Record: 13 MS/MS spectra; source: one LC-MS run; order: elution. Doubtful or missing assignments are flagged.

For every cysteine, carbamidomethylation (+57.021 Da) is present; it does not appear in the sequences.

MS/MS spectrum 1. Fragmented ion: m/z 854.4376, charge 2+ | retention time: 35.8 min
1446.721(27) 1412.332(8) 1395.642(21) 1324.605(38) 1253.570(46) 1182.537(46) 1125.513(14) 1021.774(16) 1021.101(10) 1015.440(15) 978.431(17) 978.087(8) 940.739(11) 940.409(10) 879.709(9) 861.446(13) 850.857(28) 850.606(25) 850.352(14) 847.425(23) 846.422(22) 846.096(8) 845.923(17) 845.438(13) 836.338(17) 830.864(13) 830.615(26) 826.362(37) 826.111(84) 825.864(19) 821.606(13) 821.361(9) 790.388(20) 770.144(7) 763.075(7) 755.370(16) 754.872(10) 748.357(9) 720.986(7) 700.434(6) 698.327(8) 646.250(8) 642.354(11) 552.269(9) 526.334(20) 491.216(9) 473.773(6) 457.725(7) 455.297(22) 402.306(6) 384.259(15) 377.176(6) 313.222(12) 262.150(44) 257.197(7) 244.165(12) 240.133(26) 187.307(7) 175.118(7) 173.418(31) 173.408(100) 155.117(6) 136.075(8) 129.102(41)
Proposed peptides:
1) KALAAAGYDVEKNN(deam)SR [very high]
Mods: deamidation on N14
Intensity explained: 40%
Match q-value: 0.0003
Explained peaks: 136.075 (imm(Y)), 175.118 (y1), 262.150 (y2), 313.222 (b3), 377.176 (y3), 384.259 (b4), 455.297 (b5), 491.216 (y4), 526.334 (b6), 698.327 (y13++), 748.357 (y6), 754.872 (y14++), 755.370 (y14++ 13C), 790.388 (y15++), 845.923 (prec-NH3++), 846.422 (prec-NH3++ 13C), 847.425 (y7), 861.446 (b9), 1125.513 (y9), 1182.537 (y10), 1253.570 (y11), 1324.605 (y12), 1395.642 (y13), 1446.721 (b14)

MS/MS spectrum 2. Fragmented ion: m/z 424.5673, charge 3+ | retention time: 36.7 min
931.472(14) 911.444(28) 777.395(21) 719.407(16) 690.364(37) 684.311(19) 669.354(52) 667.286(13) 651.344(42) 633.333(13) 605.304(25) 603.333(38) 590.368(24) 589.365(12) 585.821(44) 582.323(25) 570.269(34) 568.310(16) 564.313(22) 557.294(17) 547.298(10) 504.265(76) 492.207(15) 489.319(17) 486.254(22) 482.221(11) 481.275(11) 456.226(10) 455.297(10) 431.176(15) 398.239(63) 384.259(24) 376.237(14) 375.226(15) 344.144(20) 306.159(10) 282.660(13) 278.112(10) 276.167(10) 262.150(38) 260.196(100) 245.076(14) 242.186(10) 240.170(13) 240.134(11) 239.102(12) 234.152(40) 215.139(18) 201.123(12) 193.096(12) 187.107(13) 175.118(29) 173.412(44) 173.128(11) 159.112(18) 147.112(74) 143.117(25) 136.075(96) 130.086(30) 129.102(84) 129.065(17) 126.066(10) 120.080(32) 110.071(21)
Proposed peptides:
1) TPK(me)GPSSVEDIK [high]
Mods: methylation on K3
Intensity explained: 54%
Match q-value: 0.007
Protein match: Nucleophosmin (NPM1, P06748)
Explained peaks: 129.102 (y1-H2O), 130.086 (y1-NH3), 147.112 (y1), 159.112 (internal SV-CO), 187.107 (internal SV), 240.170 (internal PK(me)), 242.186 (y2-H2O), 245.076 (internal ED), 260.196 (y2), 282.660 (b6-H2O++), 344.144 (internal VED), 375.226 (y3), 398.239 (b4), 431.176 (internal SVED), 481.275 (internal PK(me)GPS), 486.254 (y4-H2O), 504.265 (y4), 564.313 (b6-H2O), 568.310 (internal PK(me)GPSS), 582.323 (b6), 585.821 (y11++), 603.333 (y5), 651.344 (b7-H2O), 669.354 (b7), 690.364 (y6), 777.395 (y7), 931.472 (y9)

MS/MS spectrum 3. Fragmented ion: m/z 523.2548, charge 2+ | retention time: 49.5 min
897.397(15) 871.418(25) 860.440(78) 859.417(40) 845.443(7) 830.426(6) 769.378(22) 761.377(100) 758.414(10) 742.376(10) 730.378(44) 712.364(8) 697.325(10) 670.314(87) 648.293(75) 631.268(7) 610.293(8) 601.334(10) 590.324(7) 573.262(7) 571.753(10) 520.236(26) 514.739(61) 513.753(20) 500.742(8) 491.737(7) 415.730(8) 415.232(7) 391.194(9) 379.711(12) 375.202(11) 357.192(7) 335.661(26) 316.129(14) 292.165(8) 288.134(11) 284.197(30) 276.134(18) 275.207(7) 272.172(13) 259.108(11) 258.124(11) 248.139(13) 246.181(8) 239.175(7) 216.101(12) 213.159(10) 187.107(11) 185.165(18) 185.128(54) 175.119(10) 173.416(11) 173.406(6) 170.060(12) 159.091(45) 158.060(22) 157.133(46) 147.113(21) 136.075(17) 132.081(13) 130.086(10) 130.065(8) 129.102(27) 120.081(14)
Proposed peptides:
1) WEEYYKK [high]
Mods: none
Intensity explained: 24%
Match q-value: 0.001
Explained peaks: 129.102 (y1-H2O), 130.086 (y1-NH3), 136.075 (imm(Y)), 147.113 (y1), 159.091 (imm(W)), 275.207 (y2), 288.134 (a2), 316.129 (b2), 514.739 (prec-NH3++), 601.334 (y4), 712.364 (y5-H2O), 730.378 (y5), 859.417 (y6)

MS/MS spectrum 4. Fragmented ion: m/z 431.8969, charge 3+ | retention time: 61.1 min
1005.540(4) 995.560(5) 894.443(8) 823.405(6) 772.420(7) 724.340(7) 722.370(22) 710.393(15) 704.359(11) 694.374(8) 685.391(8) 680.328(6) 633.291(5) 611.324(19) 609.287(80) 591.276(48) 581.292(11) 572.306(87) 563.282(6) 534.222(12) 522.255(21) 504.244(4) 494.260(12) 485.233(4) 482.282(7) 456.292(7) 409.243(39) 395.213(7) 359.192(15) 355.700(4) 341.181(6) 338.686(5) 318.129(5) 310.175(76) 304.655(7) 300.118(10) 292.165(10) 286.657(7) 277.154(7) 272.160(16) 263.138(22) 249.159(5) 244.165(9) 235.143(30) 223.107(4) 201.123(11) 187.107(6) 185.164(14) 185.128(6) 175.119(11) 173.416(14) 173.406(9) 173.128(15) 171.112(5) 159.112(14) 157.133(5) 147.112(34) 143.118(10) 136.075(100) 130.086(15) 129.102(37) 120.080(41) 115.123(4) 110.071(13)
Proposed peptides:
1) K(me)ESYSIYVYK [high]
2) KE(me)SYSIYVYK [very low]
Mods: methylation on K1
Intensity explained: 72%
Explained peaks (first sequence): 115.123 (a1), 129.102 (y1-H2O), 130.086 (y1-NH3), 136.075 (imm(Y)), 147.112 (y1), 173.128 (internal SI-CO), 201.123 (internal SI), 235.143 (internal YV-CO), 244.165 (a2), 249.159 (internal IY-CO), 263.138 (internal YV), 272.160 (b2), 277.154 (internal IY), 286.657 (y4++), 292.165 (y2-H2O), 310.175 (y2), 341.181 (b3-H2O), 359.192 (b3), 409.243 (y3), 494.260 (a4), 504.244 (b4-H2O), 522.255 (b4), 572.306 (y4), 581.292 (a5), 591.276 (b5-H2O), 609.287 (b5), 685.391 (y5), 694.374 (a6), 704.359 (b6-H2O), 722.370 (b6), 772.420 (y6)

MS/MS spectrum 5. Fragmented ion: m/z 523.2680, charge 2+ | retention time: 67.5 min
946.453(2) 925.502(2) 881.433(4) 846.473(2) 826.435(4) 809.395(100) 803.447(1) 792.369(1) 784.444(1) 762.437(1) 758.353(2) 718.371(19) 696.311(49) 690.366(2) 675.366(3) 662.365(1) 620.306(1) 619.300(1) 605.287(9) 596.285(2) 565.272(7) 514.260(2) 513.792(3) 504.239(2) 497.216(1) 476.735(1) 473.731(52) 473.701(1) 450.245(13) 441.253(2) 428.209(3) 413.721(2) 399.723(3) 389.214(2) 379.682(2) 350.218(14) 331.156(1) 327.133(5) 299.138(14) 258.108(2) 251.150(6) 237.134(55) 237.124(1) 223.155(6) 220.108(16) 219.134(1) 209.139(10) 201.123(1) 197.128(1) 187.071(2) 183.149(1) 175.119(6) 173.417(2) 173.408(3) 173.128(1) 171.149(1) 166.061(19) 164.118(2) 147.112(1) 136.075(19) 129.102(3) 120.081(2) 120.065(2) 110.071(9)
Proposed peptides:
1) VHIMDFQR [very high]
Mods: none
Intensity explained: 66%
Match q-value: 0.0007
Protein match: Matrin-3 (MATR3, P43243)
Explained peaks: 110.071 (imm(H)), 120.081 (imm(F)), 175.119 (y1), 209.139 (a2), 223.155 (internal HI-CO), 237.134 (b2), 251.150 (internal HI), 350.218 (b3), 450.245 (y3), 473.731 (y7++), 497.216 (internal HIMD), 514.260 (prec-H2O++), 565.272 (y4), 596.285 (b5), 696.311 (y5), 792.369 (y6-NH3), 809.395 (y6), 946.453 (y7)

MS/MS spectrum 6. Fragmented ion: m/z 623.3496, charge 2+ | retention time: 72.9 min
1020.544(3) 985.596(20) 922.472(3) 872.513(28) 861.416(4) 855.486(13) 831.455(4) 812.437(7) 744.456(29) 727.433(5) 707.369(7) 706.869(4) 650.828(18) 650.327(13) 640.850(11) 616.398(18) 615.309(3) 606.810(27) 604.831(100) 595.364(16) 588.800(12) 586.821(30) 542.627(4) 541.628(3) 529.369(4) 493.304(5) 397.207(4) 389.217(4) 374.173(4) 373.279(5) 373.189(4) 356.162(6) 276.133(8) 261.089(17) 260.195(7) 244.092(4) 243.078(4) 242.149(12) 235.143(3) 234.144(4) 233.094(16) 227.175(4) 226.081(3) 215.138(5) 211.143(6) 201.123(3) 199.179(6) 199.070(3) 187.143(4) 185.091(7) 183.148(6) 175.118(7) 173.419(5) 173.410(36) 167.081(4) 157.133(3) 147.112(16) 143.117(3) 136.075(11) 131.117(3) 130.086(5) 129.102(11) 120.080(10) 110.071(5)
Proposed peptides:
1) EMLQQSK(fo)ILK [high]
Mods: formylation on K7
Intensity explained: 33%
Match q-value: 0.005
Explained peaks: 129.102 (y1-H2O), 130.086 (y1-NH3), 147.112 (y1), 233.094 (a2), 243.078 (b2-H2O), 260.195 (y2), 261.089 (b2), 356.162 (b3-H2O), 373.189 (internal MLQ), 373.279 (y3), 374.173 (b3), 493.304 (y8++), 529.369 (y4), 616.398 (y5), 727.433 (y6-NH3), 744.456 (y6), 855.486 (y7-NH3), 872.513 (y7), 985.596 (y8)

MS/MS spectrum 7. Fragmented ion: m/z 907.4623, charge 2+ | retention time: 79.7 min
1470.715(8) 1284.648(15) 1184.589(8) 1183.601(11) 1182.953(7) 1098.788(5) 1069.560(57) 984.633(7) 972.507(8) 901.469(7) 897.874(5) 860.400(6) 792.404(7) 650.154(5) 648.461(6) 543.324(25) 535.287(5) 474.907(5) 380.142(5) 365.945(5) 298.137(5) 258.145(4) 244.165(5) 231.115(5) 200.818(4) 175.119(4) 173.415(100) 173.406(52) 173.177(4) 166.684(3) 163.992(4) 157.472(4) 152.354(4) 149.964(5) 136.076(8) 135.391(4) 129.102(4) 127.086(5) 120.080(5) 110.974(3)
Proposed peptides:
1) VMLGETNPADSK(fo)PGTIR [low]
2) VMLGETNPADS(fo)KPGTIR [very low]
Explained peaks (first sequence): 175.119 (y1), 231.115 (b2), 535.287 (y10++), 543.324 (y5), 792.404 (y15++), 901.469 (y8), 972.507 (y9), 1069.560 (y10), 1183.601 (y11), 1284.648 (y12), 1470.715 (y14)

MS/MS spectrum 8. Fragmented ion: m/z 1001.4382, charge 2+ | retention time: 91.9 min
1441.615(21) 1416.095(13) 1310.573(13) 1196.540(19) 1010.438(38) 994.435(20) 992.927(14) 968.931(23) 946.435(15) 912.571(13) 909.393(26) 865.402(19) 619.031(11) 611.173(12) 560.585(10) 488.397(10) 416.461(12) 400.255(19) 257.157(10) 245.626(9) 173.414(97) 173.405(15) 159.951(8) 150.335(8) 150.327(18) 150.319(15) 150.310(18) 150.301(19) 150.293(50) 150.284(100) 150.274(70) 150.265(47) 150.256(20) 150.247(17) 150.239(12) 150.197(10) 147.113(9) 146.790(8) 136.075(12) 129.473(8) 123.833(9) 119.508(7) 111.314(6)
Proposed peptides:
1) LGGGMGSMNSVTGGM(ox)GMGLDR picked at isotope +1 [low]
2) LGGGMGSMNSVTGGMGM(ox)GLDR picked at isotope +1 [low]
Explained peaks (first sequence): 909.393 (y9), 946.435 (y10-CH4SO), 968.931 (prec-CH4SO++), 1010.438 (y10), 1196.540 (y12), 1310.573 (y13), 1441.615 (y14)

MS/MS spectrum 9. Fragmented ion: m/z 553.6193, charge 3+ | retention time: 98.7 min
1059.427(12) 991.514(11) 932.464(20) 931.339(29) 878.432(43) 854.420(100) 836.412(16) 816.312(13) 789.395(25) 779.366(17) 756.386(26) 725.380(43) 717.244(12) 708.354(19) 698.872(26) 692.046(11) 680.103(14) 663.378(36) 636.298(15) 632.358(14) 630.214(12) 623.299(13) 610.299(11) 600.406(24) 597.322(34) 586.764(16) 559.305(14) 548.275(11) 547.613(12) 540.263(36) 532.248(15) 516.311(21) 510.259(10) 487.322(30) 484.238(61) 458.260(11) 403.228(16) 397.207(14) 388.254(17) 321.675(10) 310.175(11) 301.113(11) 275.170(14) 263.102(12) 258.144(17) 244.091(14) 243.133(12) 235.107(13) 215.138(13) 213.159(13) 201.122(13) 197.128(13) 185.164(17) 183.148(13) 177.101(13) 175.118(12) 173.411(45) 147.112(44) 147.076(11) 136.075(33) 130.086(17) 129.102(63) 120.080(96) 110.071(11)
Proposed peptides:
1) FDDHDSVDKIVIQK [very high]
Mods: none
Intensity explained: 38%
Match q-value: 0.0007
Explained peaks: 110.071 (imm(H)), 120.080 (imm(F)), 129.102 (y1-H2O), 130.086 (y1-NH3), 147.112 (y1), 235.107 (a2), 258.144 (y2-NH3), 263.102 (b2), 275.170 (y2), 388.254 (y3), 487.322 (y4), 547.613 (prec-H2O+++), 586.764 (b10++), 600.406 (y5), 630.214 (b5), 632.358 (y11-H2O++), 636.298 (b11++), 698.872 (y12++), 717.244 (b6), 756.386 (y13++), 816.312 (b7), 931.339 (b8), 1059.427 (b9)

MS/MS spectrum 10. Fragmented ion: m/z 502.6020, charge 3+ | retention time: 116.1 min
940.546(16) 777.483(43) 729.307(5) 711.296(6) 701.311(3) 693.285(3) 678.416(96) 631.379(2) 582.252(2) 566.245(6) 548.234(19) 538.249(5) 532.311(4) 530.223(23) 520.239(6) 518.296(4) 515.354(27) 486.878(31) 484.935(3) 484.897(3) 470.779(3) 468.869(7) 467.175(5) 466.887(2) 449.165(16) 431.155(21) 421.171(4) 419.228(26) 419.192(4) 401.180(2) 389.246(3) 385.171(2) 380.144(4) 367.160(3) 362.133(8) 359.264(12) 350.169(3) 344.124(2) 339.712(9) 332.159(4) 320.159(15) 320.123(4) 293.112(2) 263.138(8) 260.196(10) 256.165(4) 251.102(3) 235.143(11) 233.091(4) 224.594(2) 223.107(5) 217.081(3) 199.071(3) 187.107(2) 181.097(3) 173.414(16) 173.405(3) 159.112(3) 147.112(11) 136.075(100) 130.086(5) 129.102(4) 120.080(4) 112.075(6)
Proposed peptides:
1) ESYSVYVYK(fo)VLK [high]
Mods: formylation on K9
Intensity explained: 76%
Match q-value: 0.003
Explained peaks: 129.102 (y1-H2O), 130.086 (y1-NH3), 136.075 (imm(Y)), 147.112 (y1), 159.112 (internal SV-CO), 187.107 (internal SV), 199.071 (b2-H2O), 217.081 (b2), 223.107 (internal SY-CO), 233.091 (internal SY-H2O), 235.143 (internal VY-CO), 251.102 (internal SY), 256.165 (internal K(fo)V), 260.196 (y2), 263.138 (internal VY), 320.159 (internal YK(fo)), 332.159 (internal YSV-H2O), 339.712 (y5++), 350.169 (internal YSV), 359.264 (y3), 362.133 (b3-H2O), 380.144 (b3), 389.246 (y6++), 419.228 (internal VYK(fo)), 449.165 (b4-H2O), 467.175 (b4), 470.779 (y7++), 515.354 (y4), 518.296 (internal VYK(fo)V), 532.311 (internal YK(fo)VL), 538.249 (a5), 548.234 (b5-H2O), 566.245 (b5), 678.416 (y5), 701.311 (a6), 711.296 (b6-H2O), 729.307 (b6), 777.483 (y6), 940.546 (y7)

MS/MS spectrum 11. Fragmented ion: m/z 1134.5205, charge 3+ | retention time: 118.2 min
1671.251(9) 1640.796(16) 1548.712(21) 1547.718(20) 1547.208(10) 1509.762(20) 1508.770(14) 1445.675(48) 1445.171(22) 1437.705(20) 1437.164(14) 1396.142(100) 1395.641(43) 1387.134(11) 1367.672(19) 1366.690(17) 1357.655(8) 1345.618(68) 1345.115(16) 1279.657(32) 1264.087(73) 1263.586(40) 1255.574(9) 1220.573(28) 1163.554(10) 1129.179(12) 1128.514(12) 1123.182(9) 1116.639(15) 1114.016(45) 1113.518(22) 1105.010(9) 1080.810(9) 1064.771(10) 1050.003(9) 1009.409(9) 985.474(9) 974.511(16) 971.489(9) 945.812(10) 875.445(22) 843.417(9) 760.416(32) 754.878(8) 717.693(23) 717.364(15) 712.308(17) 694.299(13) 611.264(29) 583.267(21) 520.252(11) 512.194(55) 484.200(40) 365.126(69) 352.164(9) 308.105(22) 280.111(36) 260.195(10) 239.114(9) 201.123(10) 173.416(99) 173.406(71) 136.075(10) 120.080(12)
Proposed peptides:
1) CFGFVTYSN(deam)VEEADAAMAASPHAVDGNTVELK [low]
2) CFGFVTYSNVEEADAAMAASPHAVDGNTVELK picked at isotope +1 [very low]
Explained peaks (first sequence): 120.080 (imm(F)), 136.075 (imm(Y)), 201.123 (internal VT), 260.195 (y2), 280.111 (a2), 308.105 (b2), 352.164 (internal FGF), 365.126 (b3), 484.200 (a4), 512.194 (b4), 520.252 (internal PHAVD), 583.267 (a5), 611.264 (b5), 694.299 (b6-H2O), 712.308 (b6), 754.878 (y15++), 760.416 (y7), 875.445 (y8), 974.511 (y9), 1105.010 (y22-NH3++), 1113.518 (y22++), 1114.016 (y22++ 13C), 1128.514 (prec-H2O+++), 1220.573 (y24++), 1255.574 (y25-NH3++), 1264.087 (y25++), 1279.657 (y12), 1345.618 (y26++), 1366.690 (y13), 1387.134 (y27-H2O++), 1396.142 (y27++), 1437.164 (y28-NH3++), 1445.675 (y28++), 1508.770 (y15), 1509.762 (y15 13C), 1547.718 (y30++)

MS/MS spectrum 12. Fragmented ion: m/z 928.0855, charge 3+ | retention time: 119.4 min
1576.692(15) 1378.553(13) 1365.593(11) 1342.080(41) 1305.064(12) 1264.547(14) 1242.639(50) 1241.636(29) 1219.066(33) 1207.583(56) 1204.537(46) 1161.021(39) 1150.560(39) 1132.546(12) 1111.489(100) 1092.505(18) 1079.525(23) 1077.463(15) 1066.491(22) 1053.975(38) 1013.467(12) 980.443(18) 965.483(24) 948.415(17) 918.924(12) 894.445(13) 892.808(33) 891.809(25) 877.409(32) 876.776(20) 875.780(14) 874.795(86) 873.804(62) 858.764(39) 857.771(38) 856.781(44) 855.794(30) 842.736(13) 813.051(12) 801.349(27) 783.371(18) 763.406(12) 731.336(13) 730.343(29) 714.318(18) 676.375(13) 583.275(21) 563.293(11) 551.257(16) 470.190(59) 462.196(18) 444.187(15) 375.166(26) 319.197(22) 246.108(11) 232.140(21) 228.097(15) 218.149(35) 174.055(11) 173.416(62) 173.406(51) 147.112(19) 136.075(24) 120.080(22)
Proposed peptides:
1) VGW(diox)SVDFSRPQLGEDEFSYGFDGR [high]
Mods: dioxidation on W3
Intensity explained: 31%
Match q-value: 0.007
Protein match: Heterogeneous nuclear ribonucleoprotein U-like protein 2 (HNRNPUL2, Q1KMD3)
Explained peaks: 120.080 (imm(F)), 136.075 (imm(Y)), 232.140 (y2), 375.166 (b3), 444.187 (b4-H2O), 462.196 (b4), 551.257 (y5), 714.318 (y6), 801.349 (y7), 948.415 (y8), 980.443 (y17++), 1053.975 (y18++), 1066.491 (b9), 1077.463 (y9), 1111.489 (y19++), 1161.021 (y20++), 1204.537 (y21++), 1305.064 (y22-NH3++), 1342.080 (y23++), 1378.553 (y12)

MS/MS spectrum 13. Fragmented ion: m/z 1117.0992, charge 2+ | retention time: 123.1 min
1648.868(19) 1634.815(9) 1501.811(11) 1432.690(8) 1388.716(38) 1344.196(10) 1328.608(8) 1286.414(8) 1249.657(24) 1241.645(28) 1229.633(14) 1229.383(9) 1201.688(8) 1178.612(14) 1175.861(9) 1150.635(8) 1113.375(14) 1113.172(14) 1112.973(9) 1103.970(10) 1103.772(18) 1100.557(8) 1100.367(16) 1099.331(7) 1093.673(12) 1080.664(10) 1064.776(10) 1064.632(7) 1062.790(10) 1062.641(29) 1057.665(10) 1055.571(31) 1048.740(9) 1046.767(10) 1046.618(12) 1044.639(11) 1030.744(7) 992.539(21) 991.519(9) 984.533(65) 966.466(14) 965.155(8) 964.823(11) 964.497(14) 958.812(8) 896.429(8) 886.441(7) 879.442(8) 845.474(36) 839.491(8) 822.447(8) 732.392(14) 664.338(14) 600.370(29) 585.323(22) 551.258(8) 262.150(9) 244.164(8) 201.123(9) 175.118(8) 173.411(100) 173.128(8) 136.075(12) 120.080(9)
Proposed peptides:
1) KEDLVFIFWAPESAPLKSK(fo) [very low]
2) KEDLVFIFWAPESAPLK(fo)SK [very low]
Explained peaks (first sequence): 120.080 (imm(F)), 585.323 (b5), 600.370 (y5), 732.392 (b6), 845.474 (b7), 984.533 (y9), 992.539 (b8), 1055.571 (y10), 1178.612 (b9), 1241.645 (y11), 1249.657 (b10), 1388.716 (y12), 1501.811 (y13), 1648.868 (y14)

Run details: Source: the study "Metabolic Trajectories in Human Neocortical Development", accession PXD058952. Sample origin: Homo sapiens. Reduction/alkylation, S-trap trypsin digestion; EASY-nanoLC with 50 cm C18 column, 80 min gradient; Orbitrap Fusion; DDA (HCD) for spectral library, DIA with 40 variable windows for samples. Digestion enzyme: trypsin. Fragmentation was carried out by HCD, with Orbitrap Fusion as the instrument.